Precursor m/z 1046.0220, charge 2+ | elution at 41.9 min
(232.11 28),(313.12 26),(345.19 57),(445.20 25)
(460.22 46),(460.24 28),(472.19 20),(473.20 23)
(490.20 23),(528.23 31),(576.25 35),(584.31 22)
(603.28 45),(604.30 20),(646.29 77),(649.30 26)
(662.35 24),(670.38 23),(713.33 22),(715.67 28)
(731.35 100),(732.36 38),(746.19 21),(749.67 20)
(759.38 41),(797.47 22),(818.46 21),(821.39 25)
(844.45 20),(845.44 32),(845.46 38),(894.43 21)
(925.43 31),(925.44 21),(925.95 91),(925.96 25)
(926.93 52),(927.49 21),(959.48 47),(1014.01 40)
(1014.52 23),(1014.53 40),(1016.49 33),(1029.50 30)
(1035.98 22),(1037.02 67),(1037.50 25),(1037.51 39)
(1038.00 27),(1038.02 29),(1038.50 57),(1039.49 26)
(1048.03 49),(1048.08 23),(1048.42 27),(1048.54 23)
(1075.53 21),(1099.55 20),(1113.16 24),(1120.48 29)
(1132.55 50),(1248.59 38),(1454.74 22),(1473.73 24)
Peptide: LQTM(ox)LQLDGTTNIADDIGR [0.99]
Mods: oxidation on M4
Calculated monoisotopic mass: 2090.0314 Da
Precursor error: -0.9 ppm
Bond coverage: 12 of 18
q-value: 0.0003
Source protein: Ubiquinol-cytochrome-c reductase complex core protein I, mitochondrial (P43264)
Residues: 393-411
Stretches of unproven order: L1-Q2, T3-M4, T10-N12, A14-D15, G18-R19
Peak assignments: 232.11 -> y2 +GR | 345.19 -> y3 +I | 460.22 -> y4 +D | 646.29 -> y6 +AD | 759.38 -> y7 +I | 1075.53 -> y10 +TTN | 1132.55 -> y11 +G | 925.95 -> y17 2+ | 490.20 -> b4 | 603.28 -> b5 +L | 731.35 -> b6 +Q | 844.45 -> b7 +L | 959.48 -> b8 +D | 1016.49 -> b9 +G | 472.19 -> b4-H2O | 473.20 -> b4-NH3 | 713.33 -> b6-H2O | 1099.55 -> b10-H2O | 1037.02 -> prec-H2O 2+ | 604.30 -> b5 iso1 | 732.36 -> b6 iso1

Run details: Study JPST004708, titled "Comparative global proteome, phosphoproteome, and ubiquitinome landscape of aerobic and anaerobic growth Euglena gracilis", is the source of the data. Source species: Euglena gracilis. Sample details: strain: NIES-48; material: cells; treatment: anaerobic (sealed, dark, no shaking, 2 days); medium: nitrogen-free modified Cramer-Myers medium pH 3.5; extract: K-epsilon-GG ubiquitin remnant peptide enrichment; method: timsTOF HT, 60 min gradient, DDA. For digestion, trypsin was used. Fragment masses are of low resolution, good to about 0.5 m/z.